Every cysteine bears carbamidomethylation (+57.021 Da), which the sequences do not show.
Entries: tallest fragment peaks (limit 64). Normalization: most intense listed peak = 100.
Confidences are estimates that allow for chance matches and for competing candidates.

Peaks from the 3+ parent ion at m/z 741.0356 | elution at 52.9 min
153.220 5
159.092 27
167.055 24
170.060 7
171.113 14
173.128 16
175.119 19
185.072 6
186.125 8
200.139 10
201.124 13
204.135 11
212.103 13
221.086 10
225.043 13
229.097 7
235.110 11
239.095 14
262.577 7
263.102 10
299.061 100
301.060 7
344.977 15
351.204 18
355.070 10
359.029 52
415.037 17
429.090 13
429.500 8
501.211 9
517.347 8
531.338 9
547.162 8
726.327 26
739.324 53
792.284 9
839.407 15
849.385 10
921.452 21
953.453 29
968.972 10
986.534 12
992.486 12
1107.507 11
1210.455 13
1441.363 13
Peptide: GLNPNTTDKDLVNLCNTFGK
Confidence in the match: fairly high, 90%
Other possibilities: -
PTMs: only the fixed ones | Calculated monoisotopic mass: 2220.0845 Da | Precursor error: +0.2 ppm | Matched intensity: 17% | Cleavages seen: 7 of 19 | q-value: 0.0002 | Protein match: RRM domain-containing protein (RRG08_048284, A0AAE0ZT09) | Position in protein: 101-120 | Observed mass: 2220.085 Da
Annotation:
204.135  y2
351.204  y3
726.327  y6
839.407  y7
953.453  y8
968.972  y17²⁺
171.113  b2
186.125  y2-H2O

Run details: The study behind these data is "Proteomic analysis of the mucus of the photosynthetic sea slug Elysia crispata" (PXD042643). Sample organism: Elysia crispata. Recorded for this sample: material: mucus; time: adult. Proteins were subjected to digestion with trypsin. Instrument: Q Exactive, HCD.